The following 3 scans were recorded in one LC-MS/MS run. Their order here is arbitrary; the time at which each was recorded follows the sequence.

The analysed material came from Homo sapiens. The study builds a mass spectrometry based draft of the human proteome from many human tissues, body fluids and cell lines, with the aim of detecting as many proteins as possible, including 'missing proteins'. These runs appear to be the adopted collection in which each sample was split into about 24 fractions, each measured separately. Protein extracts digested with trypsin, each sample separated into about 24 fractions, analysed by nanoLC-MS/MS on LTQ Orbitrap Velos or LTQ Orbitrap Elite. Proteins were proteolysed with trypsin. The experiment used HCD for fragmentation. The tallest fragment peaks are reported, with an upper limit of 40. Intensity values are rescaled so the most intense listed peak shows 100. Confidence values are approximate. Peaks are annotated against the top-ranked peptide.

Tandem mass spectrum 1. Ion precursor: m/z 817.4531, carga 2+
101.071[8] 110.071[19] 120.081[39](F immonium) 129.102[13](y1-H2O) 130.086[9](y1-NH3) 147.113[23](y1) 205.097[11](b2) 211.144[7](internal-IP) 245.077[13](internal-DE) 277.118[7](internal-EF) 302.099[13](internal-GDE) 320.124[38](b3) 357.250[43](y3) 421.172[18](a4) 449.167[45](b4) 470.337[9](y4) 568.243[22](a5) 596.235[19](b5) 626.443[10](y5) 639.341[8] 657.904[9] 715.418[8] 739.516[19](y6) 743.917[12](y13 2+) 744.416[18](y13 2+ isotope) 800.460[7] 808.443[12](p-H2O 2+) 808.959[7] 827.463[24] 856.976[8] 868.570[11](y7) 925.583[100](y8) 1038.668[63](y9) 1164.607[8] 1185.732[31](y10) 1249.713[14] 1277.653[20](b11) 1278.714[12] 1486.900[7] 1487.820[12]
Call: FGDEFLGELRIPLK
Estimated probability: 99%
RT: 55.1 min

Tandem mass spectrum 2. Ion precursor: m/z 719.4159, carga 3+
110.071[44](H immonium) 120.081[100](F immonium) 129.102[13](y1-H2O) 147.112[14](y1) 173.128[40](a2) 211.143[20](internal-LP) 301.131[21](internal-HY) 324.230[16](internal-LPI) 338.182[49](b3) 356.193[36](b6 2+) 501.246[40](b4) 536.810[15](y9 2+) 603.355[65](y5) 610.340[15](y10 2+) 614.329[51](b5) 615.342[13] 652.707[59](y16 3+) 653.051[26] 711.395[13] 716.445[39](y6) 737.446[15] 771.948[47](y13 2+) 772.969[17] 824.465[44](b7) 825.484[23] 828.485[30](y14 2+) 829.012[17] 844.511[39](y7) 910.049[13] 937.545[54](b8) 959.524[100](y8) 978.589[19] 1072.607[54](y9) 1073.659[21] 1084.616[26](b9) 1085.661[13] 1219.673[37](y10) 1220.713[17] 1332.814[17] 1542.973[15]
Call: TVHYLPILFIDQLSNRVK
Estimated probability: 99%
RT: 57.3 min

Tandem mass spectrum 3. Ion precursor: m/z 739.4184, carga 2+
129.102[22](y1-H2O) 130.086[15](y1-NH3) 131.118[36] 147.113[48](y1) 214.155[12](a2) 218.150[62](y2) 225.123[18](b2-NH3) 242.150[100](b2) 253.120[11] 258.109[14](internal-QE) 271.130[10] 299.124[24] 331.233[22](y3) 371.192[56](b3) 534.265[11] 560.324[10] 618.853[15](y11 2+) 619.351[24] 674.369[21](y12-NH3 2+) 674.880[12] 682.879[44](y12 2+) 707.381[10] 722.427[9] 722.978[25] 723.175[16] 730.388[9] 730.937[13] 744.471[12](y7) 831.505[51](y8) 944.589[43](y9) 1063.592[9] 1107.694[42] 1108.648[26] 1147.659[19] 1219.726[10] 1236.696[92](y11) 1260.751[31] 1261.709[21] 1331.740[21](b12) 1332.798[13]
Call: LQEYLSGRSILAK
Estimated probability: 99%
RT: 35.2 min